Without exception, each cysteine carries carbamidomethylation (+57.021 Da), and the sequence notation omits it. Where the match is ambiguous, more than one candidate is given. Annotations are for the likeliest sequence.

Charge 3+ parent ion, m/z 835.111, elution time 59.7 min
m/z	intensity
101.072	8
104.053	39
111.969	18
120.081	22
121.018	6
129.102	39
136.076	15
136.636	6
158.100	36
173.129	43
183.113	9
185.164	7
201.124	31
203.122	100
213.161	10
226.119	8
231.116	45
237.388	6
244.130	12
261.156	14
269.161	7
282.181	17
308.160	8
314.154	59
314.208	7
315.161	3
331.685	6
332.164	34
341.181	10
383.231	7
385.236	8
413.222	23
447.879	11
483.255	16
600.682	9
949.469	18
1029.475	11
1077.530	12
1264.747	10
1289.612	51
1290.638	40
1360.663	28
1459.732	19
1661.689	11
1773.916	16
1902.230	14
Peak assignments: y2 +NK (261.156) | y8 (949.469) | y11 +PDK (1289.612) | y12 +A (1360.663) | y13 +V (1459.732) | y17 (1773.916) | b2 +MV (231.116) | b3 +T (332.164) | y1-H2O (129.102) | y2-NH3 (244.130) | b3-H2O (314.154) | b4-H2O (413.222) | a2 (203.122) | VT-CO internal (173.129) | VT-H2O internal (183.113) | VL-CO internal (185.164) | VT internal (201.124) | VL internal (213.161) | TVL internal (314.208) | PDK internal (341.181) | imm M (104.053) | imm F (120.081)
Candidate: MVTVLSVGGSIVAPDKPDTDFLNK
ID confidence: highly likely
Molecular formula: C111H183N27O36S; Theoretical neutral mass: 2502.3040 Da; Intensity explained: 68%; Bonds covered: 8 of 23; Protein match: Uridylate kinase (pyrH, S5ZWB9); Location: 1-24; Observed mass: 2502.311 Da

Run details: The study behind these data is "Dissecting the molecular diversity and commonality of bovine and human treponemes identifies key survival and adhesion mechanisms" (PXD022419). The sample: organism: Treponema pedis; material: cell pellet. The enzyme used for digestion was trypsin. Source instrument: Q Exactive.